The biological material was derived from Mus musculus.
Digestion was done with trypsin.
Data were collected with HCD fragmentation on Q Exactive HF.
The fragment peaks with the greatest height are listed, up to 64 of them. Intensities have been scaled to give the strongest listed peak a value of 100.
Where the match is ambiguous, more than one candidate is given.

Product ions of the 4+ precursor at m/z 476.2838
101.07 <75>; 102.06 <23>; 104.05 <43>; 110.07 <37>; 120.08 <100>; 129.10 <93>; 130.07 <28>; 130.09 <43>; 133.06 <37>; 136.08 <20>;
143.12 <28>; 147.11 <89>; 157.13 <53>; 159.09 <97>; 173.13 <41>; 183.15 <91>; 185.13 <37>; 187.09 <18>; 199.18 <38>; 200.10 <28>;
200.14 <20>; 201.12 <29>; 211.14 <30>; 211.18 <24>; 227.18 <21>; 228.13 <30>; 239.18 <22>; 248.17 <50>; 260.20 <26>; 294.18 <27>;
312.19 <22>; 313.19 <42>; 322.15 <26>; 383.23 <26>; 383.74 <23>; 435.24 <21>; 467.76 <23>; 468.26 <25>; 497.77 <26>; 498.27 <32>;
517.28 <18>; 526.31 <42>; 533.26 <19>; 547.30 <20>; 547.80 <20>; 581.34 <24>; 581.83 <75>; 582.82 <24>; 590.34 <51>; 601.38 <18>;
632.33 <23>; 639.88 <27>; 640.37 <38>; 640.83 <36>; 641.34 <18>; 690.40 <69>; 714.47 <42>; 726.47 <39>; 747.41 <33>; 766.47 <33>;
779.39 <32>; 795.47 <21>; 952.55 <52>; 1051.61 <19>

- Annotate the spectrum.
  {"y1 +K": 147.11, "y2 +L": 260.20, "y6": 766.47, "y6^2": 383.74, "y7 +W": 952.55, "y8 +V": 1051.61, "y8^2": 526.31, "y9^2 +Q": 590.34, "y10^2 +V": 639.88, "y11^2 +T": 690.40, "y13^2 +PI": 795.47, "b2 +LA": 185.13, "b3 +Q": 313.19, "y1-18": 129.10, "y1-17": 130.09, "y7-17^2": 468.26, "y9-17^2": 581.83, "a2": 157.13, "int PIT-18": 294.18, "int PIT": 312.19, "immonium Q": 101.07, "immonium H": 110.07, "immonium W": 159.09}

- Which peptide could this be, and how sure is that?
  {"LAQPITVQVWNHRVLK": "99%"}

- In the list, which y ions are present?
  y1, y2, y6, y7, y8, y9, y10, y11 and y13.

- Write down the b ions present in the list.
  b2 and b3.

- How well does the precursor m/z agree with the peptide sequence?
  The mass error is +3.2 ppm, as the calculated m/z is 476.2823.

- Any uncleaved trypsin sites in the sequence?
  Yes, 1; the enzyme did not cut after R13.